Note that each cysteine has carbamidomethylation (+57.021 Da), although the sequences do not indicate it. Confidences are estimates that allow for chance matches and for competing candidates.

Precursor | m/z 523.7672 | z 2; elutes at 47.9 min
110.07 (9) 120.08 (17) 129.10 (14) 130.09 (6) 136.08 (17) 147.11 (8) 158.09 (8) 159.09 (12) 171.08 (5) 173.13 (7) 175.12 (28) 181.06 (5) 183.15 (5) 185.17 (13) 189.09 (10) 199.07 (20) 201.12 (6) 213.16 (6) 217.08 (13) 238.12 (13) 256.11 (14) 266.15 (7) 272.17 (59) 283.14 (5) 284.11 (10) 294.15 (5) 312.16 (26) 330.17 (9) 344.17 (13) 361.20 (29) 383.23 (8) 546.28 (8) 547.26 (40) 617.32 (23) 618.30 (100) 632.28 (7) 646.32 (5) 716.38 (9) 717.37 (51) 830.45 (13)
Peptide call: ESLVAGQ(+0.98)WR [0.99]
Modifications: deamidation on Q7 | Chemical formula: C46H71N13O15 | Bond coverage: 6 of 8 | Observed mass: 1045.520 Da | Stretches of unproven order: E1-S2, G6-Q7
Fragment ions:
110.07 (9) [unassigned] 120.08 (17) [unassigned] 129.10 (14) [unassigned] 130.09 (6) [unassigned] 136.08 (17) [unassigned] 147.11 (8) [unassigned] 158.09 (8) [y1-NH3] 159.09 (12) [imm W] 171.08 (5) [unassigned] 173.13 (7) [internal-SL-CO] 175.12 (28) [y1] 181.06 (5) [unassigned] 183.15 (5) [unassigned] 185.17 (13) [internal-LV-CO] 189.09 (10) [a2] 199.07 (20) [b2-H2O] 201.12 (6) [internal-SL] 213.16 (6) [internal-LV] 217.08 (13) [b2] 238.12 (13) [unassigned] 256.11 (14) [unassigned] 266.15 (7) [unassigned] 272.17 (59) [unassigned] 283.14 (5) [unassigned] 284.11 (10) [unassigned] 294.15 (5) [unassigned] 312.16 (26) [b3-H2O] 330.17 (9) [b3] 344.17 (13) [y2-NH3] 361.20 (29) [y2] 383.23 (8) [unassigned] 546.28 (8) [unassigned] 547.26 (40) [y4] 617.32 (23) [unassigned] 618.30 (100) [y5] 632.28 (7) [unassigned] 646.32 (5) [unassigned] 716.38 (9) [unassigned] 717.37 (51) [y6] 830.45 (13) [y7]

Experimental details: The biological material was derived from Homo sapiens. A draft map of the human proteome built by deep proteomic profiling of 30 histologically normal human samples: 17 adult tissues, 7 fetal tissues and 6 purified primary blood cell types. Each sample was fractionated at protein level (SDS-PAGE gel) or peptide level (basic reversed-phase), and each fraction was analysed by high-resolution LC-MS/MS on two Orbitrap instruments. Experimental condition: clinical group: histologically normal; time: adult; material: adrenal gland; extract: SDS-PAGE gel protein fractionation; method: gel fractionation, LTQ Orbitrap Elite; fraction: 14. Proteolysis: trypsin. MS/MS fragmentation: HCD.